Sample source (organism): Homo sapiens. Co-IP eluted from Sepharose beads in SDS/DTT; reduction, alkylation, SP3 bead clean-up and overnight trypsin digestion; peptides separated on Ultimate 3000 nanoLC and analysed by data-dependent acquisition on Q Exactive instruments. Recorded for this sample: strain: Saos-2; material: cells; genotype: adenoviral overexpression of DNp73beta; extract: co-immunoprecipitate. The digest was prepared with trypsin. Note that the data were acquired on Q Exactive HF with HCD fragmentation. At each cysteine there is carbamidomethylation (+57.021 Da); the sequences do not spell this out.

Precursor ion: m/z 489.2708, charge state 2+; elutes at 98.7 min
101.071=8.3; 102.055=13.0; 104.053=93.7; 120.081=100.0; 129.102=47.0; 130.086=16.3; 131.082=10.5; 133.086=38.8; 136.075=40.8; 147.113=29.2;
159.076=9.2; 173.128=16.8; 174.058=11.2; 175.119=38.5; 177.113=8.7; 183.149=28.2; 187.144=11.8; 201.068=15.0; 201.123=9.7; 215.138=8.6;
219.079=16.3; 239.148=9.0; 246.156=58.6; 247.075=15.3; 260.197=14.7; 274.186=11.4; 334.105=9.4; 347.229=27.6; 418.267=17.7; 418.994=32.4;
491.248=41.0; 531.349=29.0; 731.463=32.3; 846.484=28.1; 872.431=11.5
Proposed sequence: MDSILASLK
Estimated confidence: high, 99%
PTMs: none | Calculated monoisotopic mass: 976.5263 Da | Bond coverage: 8 of 8 | Protein match: Trifunctional enzyme subunit alpha, mitochondrial (HADHA, P40939) | Residues: 652-660 | Protein's organism: Homo sapiens | Precursor neutral mass: 976.527 Da | Termini: one end was not made by the enzyme
Annotation: [(104.053, "imm. M"), (129.102, "y_1-H2O"), (731.463, "y_7"), (147.113, "y_1"), (531.349, "y_5"), (846.484, "y_8"), (347.229, "y_3"), (418.267, "y_4"), (130.086, "y_1-NH3"), (219.079, "a_2"), (247.075, "b_2"), (260.197, "y_2"), (201.123, "y_4-NH3(2+)"), (334.105, "b_3")]